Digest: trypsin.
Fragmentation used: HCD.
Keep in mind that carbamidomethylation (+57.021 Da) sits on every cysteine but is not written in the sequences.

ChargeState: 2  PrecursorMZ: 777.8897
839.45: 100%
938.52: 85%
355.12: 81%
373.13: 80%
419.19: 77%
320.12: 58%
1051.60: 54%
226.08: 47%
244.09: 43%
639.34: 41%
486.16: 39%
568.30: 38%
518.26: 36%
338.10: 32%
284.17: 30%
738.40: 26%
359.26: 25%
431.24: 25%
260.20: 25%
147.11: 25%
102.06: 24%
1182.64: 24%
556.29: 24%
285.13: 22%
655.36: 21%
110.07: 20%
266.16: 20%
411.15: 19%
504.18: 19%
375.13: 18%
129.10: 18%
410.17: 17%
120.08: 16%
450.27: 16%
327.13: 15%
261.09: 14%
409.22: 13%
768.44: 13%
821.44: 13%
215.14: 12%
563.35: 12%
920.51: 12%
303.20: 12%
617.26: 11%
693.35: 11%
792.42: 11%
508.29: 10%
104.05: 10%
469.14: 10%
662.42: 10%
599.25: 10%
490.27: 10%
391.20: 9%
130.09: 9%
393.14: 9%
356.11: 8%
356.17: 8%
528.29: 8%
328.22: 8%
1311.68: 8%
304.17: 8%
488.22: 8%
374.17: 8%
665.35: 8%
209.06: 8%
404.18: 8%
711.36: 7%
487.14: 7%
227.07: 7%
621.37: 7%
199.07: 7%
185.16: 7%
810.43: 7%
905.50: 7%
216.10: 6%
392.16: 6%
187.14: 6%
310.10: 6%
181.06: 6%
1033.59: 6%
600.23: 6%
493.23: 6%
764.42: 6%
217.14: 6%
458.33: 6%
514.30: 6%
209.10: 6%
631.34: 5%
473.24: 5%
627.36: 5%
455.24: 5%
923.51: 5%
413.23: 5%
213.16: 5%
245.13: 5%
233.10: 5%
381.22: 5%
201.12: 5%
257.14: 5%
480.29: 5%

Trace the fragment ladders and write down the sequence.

The precursor sits at m/z 777.8897 with charge 2+, so the neutral mass is 1553.765 Da.

Series: y; read from: C-terminus; start: water plus a proton (19.018):
y1 147.11: +128.09 = K
y2 284.17: +137.06 = H
y3 431.24: +147.07 = F
y4 568.30: +137.06 = H
y5 639.34: +71.04 = A
y6 738.40: +99.06 = V
y7 839.45: +101.05 = T
y8 938.52: +99.07 = V
y9 1051.60: +113.08 = L/I
y10 1182.64: +131.04 = M
y11 1311.68: +129.04 = E
Spacing between the final y ion and MH+: 243.09 = a gap, perhaps D + Q, or E + N, or G + W

The b ions, taken from the N-terminus, build up from a proton (1.007):
b2 244.09: +243.08 = a gap, perhaps D + Q, or E + N, or G + W
b3 373.13: +129.04 = E
b4 504.18: +131.05 = M
b5 617.26: +113.08 = L/I

Combined: <243.08>EMLVTVAHFHK. These steps give only the mass of each gap. Mass does not tell L from I, so L stands for either.

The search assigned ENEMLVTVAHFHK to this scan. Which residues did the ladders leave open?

EN weighs 243.086, for the gap of 243.08.
Whole peptide: calculated 1553.766 Da, measured 1553.765.

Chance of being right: 99%
Annotated peaks:
ion	m/z
a1+	102.06
imm(M)	104.05
imm(H)	110.07
imm(F)	120.08
y1-H2O+	129.10
y1-NH3+	130.09
y1+	147.11
int. LV-CO	185.16
int. VT	201.12
int. AH	209.10
int. LV	213.16
a2+	216.10
int. ML-CO	217.14
b2-H2O+	226.08
b2-NH3+	227.07
int. EM-CO	233.10
b2+	244.09
int. ML	245.13
int. HF-CO	257.14
int. EM	261.09
y2-H2O+	266.16
y2+	284.17
int. HF	285.13
b3-H2O+	355.12
b3-NH3+	356.11
int. AHF	356.17
b3+	373.13
int. EML	374.17
int. NEM	375.13
int. TVAH	409.22
y3-H2O+	413.23
y3+	431.24
int. VAHF	455.24
int. EMLV	473.24
b4-H2O+	486.16
b4-NH3+	487.14
int. NEML	488.22
int. AHFH	493.23
b4+	504.18
y4+	568.30
b5-H2O+	599.25
b5-NH3+	600.23
b5+	617.26
y5+	639.34
y6+	738.40
y7-H2O+	821.44
y7+	839.45
y8-H2O+	920.51
y8+	938.52
y9-H2O+	1033.59
y9+	1051.60
y10+	1182.64
y11+	1311.68